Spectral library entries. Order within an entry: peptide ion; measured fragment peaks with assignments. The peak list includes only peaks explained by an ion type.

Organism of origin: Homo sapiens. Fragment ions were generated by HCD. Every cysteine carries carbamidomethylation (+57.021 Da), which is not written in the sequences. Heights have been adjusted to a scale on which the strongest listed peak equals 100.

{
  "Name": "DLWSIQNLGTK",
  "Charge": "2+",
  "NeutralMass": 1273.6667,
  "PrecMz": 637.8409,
  "productMz": [101.070, 129.101, 130.085, 147.112, 159.091, 200.137, 201.122, 228.133, 229.117, 230.148, 242.148, 243.107, 246.122, 248.159, 256.106, 274.117, 287.170, 305.180, 311.170, 329.180, 356.191, 387.200, 400.254, 415.195, 418.264, 443.222, 484.217, 502.227, 514.296, 515.281, 532.306, 642.353, 643.337, 660.364, 755.437, 773.449, 842.468, 860.479, 1046.556],
  "height": [2, 4, 2, 5, 100, 1, 45, 2, 8, 1, 2, 6, 1, 3, 3, 4, 2, 12, 2, 3, 5, 1, 1, 2, 8, 4, 2, 1, 1, 2, 10, 4, 7, 8, 1, 7, 3, 18, 3],
  "ann": ["imm(Q)", "y1-H2O", "y1-NH3", "y1", "imm(W)", "internal-NL-CO", "a2", "internal-NL", "b2", "y2-H2O", "internal-IQ", "internal-QN", "internal-WS-CO", "y2", "internal-WS-H2O", "internal-WS", "y3-H2O", "y3", "internal-SIQ-H2O", "internal-SIQ", "internal-IQN", "a3", "y4-H2O", "b3", "y4", "internal-SIQN", "b4-H2O", "b4", "y5-H2O", "y5-NH3", "y5", "y6-H2O", "y6-NH3", "y6", "y7-H2O", "y7", "y8-H2O", "y8", "y9"]
}
Certainty: 99%

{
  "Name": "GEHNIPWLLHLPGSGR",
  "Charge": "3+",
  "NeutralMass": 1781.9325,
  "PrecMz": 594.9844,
  "productMz": [110.072, 175.119, 223.155, 251.150, 252.109, 256.144, 284.139, 306.120, 324.130, 362.198, 364.235, 365.194, 376.194, 397.223, 417.698, 418.742, 438.173, 456.221, 473.247, 510.309, 523.263, 530.784, 532.964, 534.230, 551.257, 568.321, 586.331, 589.311, 590.802, 599.312, 616.849, 647.365, 655.854, 673.391, 723.390, 730.412, 760.451, 834.391, 836.477, 947.473, 1043.535, 1060.558, 1232.693],
  "height": [18, 2, 4, 10, 4, 2, 5, 8, 8, 8, 3, 3, 2, 5, 2, 3, 10, 2, 100, 2, 4, 2, 12, 2, 17, 3, 26, 2, 2, 18, 19, 3, 8, 4, 21, 5, 5, 4, 8, 7, 2, 11, 2],
  "ann": ["imm(H)", "y1", "internal-LH-CO", "internal-LH", "internal-HN", "internal-PW-CO", "internal-PW", "b3-H2O", "b3", "y7++", "internal-LLH", "internal-HNI", "y4", "internal-IPW", "b7++", "y8++", "b4", "y5-NH3", "y5", "internal-IPWL", "a5", "b9++", "y14+++", "b5-NH3", "b5", "y10++", "y6", "prec-NH3+++", "b10-NH3++", "b10++", "y11++", "internal-PWLLH", "b11++", "y12++", "y7", "y13++", "internal-PWLLHL", "b7", "y8", "b8", "b9-NH3", "b9", "y11"]
}
Certainty: 99%

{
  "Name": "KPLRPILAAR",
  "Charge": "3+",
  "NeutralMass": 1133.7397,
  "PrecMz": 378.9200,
  "productMz": [158.093, 175.120, 183.151, 211.146, 317.195, 336.224, 367.247, 373.247, 430.280, 455.306, 495.320, 503.833, 640.419],
  "height": [1, 7, 3, 1, 2, 3, 3, 6, 2, 5, 4, 100, 9],
  "ann": ["y1-NH3", "y1", "internal-PL-CO", "internal-PL", "y3", "y9+++", "internal-PLR", "prec-NH3+++", "y4", "y8++", "y9-NH3++", "y9++", "y6"]
}
Certainty: 90%

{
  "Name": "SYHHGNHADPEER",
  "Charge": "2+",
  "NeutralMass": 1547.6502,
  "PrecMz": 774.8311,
  "productMz": [110.071, 112.087, 157.108, 175.119, 223.108, 275.125, 286.150, 304.161, 309.130, 370.151, 388.161, 497.225, 513.229, 525.220, 530.256, 581.254, 645.283, 649.784, 696.285, 716.323, 766.325, 833.344, 853.380, 904.379, 967.421, 1002.385, 1019.406, 1024.443, 1161.501],
  "height": [33, 4, 3, 26, 3, 6, 2, 25, 2, 13, 27, 7, 6, 5, 100, 13, 3, 10, 4, 5, 3, 3, 7, 3, 5, 3, 20, 23, 16],
  "ann": ["imm(H)", "imm(R-NH3)", "y1-H2O", "y1", "a2", "internal-HH", "y2-H2O", "y2", "internal-HGN", "b3-H2O", "b3", "a4", "y4-NH3", "b4", "y4", "y10++", "y5", "y11++", "b6", "y6", "prec-NH3++", "b7", "y7", "b8", "y8", "b9-NH3", "b9", "y9", "y10"]
}
Certainty: 99%